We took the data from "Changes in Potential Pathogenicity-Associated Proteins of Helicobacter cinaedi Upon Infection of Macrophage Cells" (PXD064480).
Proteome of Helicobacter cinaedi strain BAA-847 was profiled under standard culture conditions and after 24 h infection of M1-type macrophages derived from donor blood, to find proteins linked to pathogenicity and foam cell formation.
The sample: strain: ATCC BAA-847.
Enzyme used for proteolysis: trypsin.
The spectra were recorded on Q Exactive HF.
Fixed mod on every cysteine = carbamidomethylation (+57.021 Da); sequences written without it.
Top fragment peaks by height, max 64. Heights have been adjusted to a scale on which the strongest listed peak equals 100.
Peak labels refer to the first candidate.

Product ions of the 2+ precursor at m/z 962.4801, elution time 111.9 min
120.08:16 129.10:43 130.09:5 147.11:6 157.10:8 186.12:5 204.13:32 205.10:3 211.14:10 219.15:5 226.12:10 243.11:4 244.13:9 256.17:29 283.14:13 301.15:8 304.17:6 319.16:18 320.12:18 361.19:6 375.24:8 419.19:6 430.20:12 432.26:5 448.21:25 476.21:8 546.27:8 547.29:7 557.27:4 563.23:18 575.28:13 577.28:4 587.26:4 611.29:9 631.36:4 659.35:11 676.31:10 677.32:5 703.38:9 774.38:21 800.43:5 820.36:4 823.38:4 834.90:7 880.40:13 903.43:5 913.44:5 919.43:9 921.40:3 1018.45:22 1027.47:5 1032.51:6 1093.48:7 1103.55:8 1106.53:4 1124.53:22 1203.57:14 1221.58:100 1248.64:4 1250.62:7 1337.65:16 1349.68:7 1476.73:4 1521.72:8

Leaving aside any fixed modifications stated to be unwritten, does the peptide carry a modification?
Yes. The peptide carries the following: deamidation on N16.

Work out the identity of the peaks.
120.08  imm. F
129.10  a2
130.09  y1-NH3
147.11  y1
157.10  b2
186.12  y2-H2O
204.13  y2
205.10  internal-FG
244.13  internal-DK
256.17  b3
301.15  y3-H2O
304.17  internal-GVF
319.16  y3
320.12  internal-FGD
361.19  internal-GVFG
419.19  internal-VFGD
546.27  internal-PPFGF
547.29  a6
557.27  b6-H2O
563.23  y5
575.28  b6
611.29  y11++
659.35  internal-PPFGFI
676.31  y6
677.32  internal-PFGFID
703.38  b7
800.43  b8
823.38  y7
834.90  y15++
880.40  y8
1027.47  y9
1124.53  y10
1203.57  y11-H2O
1221.58  y11
1248.64  b12
1349.68  y12
1521.72  y14

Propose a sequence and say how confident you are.
VGVFGDKPPFGFIDEN[Deamidated]GK 0.99

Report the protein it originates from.
ABC transporter, substrate-binding protein, family 3 (HCCG_01726, A0ABN0BE91), residues 55 to 72 (shared; other genes: 1).